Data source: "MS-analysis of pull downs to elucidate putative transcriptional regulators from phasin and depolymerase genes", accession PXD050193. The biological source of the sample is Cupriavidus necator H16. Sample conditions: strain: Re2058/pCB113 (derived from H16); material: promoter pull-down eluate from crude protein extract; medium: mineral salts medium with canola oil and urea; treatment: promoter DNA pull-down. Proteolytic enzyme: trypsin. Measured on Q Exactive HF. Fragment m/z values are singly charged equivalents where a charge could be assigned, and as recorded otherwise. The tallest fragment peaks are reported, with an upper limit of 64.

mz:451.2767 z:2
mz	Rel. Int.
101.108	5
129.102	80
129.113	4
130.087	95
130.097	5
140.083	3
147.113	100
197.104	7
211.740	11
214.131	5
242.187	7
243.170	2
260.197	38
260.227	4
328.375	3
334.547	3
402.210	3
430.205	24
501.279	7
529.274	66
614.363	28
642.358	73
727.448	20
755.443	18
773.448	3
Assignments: 147.11 (y1 +K) | 260.20 (y2 +L) | 214.13 (b2 +GR) | 430.21 (b4 +SE) | 529.27 (b5 +V) | 642.36 (b6 +I) | 755.44 (b7 +L) | 129.10 (y1-H2O) | 130.09 (y1-NH3) | 242.19 (y2-H2O) | 243.17 (y2-NH3) | 197.10 (b2-NH3) | 402.21 (a4) | 501.28 (a5) | 614.36 (a6) | 727.45 (a7) | 101.11 (K immonium) | 129.11 (R immonium)
Likeliest peptide: GRSEVILK
ID confidence: 99%
Alternatives: none
Mods: none
Formula: C39H72N12O12
Explained intensity: 95%
Backbone bonds with an ion: 5 of 7
Protein's organism: Cupriavidus necator
Order not fixed by the main ion series: G1-R2, S3-E4